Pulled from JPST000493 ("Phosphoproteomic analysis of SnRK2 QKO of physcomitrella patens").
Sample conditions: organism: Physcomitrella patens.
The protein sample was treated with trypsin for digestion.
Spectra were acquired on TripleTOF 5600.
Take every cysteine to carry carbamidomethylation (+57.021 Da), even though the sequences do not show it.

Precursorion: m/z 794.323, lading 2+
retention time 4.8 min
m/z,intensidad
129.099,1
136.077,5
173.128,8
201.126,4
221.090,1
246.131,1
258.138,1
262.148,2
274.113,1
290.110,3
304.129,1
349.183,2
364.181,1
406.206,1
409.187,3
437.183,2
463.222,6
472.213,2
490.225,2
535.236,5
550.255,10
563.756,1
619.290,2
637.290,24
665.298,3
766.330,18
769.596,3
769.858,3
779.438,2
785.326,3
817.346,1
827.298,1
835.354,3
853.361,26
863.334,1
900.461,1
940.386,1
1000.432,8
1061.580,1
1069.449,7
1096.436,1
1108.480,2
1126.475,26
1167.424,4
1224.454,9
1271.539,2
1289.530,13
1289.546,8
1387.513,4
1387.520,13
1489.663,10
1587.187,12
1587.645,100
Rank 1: SIYGS[+79.9663]FSESSGGSSR (very strong)
Modifications: phosphorylation on S5 | Chemical formula: C62H95N18O29P | Bond coverage: 12 of 14 | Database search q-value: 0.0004 | Precursor neutral mass: 1586.631 Da | Stretches of unproven order: S1-I2, S14-R15
Fragment annotation:
- imm(Y), 136.077
- a2, 173.128
- b2, 201.126
- YG internal, 221.090
- y2, 262.148
- y3, 349.183
- b3, 364.181
- y4, 406.206
- y5, 463.222
- b5-H3PO4, 490.225
- y11-H3PO4^2, 535.236
- y6, 550.255
- y7-H2O, 619.290
- y7, 637.290
- y8, 766.330
- p-H2O^2, 785.326
- y9-H2O, 835.354
- y9, 853.361
- y10, 1000.432
- y11-H3PO4, 1069.449
- y12-H3PO4, 1126.475
- y11, 1167.424
- y12, 1224.454
- y13-H3PO4, 1289.546
- y13, 1387.513